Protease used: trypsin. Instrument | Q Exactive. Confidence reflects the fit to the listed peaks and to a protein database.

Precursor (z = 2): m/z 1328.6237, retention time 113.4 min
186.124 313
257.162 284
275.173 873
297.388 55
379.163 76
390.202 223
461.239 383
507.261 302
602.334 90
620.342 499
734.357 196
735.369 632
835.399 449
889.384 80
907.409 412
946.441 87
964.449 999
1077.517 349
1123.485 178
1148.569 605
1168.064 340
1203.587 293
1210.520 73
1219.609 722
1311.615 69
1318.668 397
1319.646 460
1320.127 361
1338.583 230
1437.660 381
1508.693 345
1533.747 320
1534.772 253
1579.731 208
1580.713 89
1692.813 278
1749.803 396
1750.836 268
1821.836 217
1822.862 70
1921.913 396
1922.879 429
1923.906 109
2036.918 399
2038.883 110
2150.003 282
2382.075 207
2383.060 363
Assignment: SYAGKIDGDSESQVAAIETC(+57.02)IADGAK
Assignment confidence: 99%
Modified residues: carbamidomethylation on C20
Monoisotopic mass: 2655.2334 Da
Mass error: -0.2 ppm
Backbone bonds with an ion: 19 of 25
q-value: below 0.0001
Observed mass: 2655.233 Da
Fragment matches:
186.124 313 internal GK
257.162 284 y3-H2O
275.173 873 y3
297.388 55 ?
379.163 76 b4
390.202 223 y4
461.239 383 y5
507.261 302 b5
602.334 90 b6-H2O
620.342 499 b6
734.357 196 y7
735.369 632 b7
835.399 449 y8
889.384 80 ?
907.409 412 b9
946.441 87 y9-H2O
964.449 999 y9
1077.517 349 y10
1123.485 178 b11
1148.569 605 y11
1168.064 340 y23++
1203.587 293 y24++
1210.520 73 b12
1219.609 722 y12
1311.615 69 ?
1318.668 397 y13
1319.646 460 ?
1320.127 361 precursor-NH3++
1338.583 230 b13
1437.660 381 b14
1508.693 345 b15
1533.747 320 y15
1534.772 253 ?
1579.731 208 b16
1580.713 89 ?
1692.813 278 b17
1749.803 396 y17
1750.836 268 ?
1821.836 217 b18
1822.862 70 ?
1921.913 396 y19
1922.879 429 b19
1923.906 109 ?
2036.918 399 y20
2038.883 110 ?
2150.003 282 y21
2382.075 207 b23
2383.060 363 b23 iso1